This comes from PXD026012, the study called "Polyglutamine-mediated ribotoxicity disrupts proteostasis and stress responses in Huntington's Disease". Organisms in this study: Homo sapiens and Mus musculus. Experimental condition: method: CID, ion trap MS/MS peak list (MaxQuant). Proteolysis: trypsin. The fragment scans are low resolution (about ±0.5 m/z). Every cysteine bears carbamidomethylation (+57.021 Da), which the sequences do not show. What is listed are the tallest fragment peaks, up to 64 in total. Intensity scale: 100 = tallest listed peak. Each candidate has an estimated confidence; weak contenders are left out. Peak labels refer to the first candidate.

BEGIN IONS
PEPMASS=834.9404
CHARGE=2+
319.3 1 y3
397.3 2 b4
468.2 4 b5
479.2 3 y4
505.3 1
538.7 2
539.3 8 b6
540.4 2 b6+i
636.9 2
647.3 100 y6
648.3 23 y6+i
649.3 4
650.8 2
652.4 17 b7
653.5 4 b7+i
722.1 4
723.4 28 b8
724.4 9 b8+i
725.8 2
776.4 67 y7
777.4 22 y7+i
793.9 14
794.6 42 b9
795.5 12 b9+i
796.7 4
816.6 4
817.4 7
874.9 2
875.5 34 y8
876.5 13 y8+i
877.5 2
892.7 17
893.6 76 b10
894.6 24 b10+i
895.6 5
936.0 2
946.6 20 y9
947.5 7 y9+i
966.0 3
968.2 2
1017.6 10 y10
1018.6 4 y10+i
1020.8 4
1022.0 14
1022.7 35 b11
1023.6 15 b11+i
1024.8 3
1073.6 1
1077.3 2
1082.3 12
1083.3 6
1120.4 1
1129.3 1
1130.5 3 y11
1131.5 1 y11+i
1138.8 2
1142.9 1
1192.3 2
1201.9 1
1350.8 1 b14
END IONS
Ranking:
#1 (fo)-ALALAALAAVEPACGSR: 90%
PTMs: formylation on the N-terminus
Elemental formula: C71H121N21O23S
Theoretical neutral mass: 1667.8665 Da
Explained intensity: 82%
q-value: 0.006
Protein's organism: Homo sapiens
Precursor neutral mass: 1667.866 Da
Order not fixed by the main ion series: A1-L4, P12-A13, G15-R17